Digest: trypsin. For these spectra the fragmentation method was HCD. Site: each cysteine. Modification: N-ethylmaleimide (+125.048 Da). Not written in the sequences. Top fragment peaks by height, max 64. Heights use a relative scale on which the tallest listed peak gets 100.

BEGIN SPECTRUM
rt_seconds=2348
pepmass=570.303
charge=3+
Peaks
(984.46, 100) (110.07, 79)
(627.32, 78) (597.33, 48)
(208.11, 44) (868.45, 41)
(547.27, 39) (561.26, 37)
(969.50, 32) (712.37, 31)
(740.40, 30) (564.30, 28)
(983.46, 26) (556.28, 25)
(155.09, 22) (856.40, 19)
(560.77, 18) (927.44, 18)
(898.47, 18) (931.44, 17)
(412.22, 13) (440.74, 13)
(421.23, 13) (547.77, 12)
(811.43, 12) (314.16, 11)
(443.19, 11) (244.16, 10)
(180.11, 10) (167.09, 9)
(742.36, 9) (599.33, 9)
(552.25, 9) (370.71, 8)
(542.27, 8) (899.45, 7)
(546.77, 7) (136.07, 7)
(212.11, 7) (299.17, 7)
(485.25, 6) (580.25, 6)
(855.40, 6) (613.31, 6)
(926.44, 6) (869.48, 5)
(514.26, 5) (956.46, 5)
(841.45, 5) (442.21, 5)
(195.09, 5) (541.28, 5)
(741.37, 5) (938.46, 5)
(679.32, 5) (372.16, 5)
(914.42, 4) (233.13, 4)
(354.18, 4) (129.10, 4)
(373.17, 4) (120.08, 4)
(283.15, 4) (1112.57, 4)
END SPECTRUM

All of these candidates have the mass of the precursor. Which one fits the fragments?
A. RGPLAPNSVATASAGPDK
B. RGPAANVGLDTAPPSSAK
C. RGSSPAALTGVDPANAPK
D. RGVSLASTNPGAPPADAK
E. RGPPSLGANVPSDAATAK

Option C, RGSSPAALTGVDPANAPK.

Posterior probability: 0.99
Peak assignments:
- 129.10: y1-H2O
- 244.16: y2
- 299.17: y6^2+
- 314.16: b7^2+
- 354.18: int PANA
- 370.71: b8^2+
- 373.17: int TGVD
- 412.22: y4-NH3
- 421.23: b9^2+
- 440.74: b10-H2O^2+
- 556.28: b6
- 564.30: parent-H2O^3+
- 597.33: y6
- 599.33: a7
- 627.32: b7
- 712.37: y7
- 740.40: b8
- 811.43: y8
- 841.45: b9
- 868.45: y9
- 898.47: b10
- 969.50: y10
- 1112.57: b12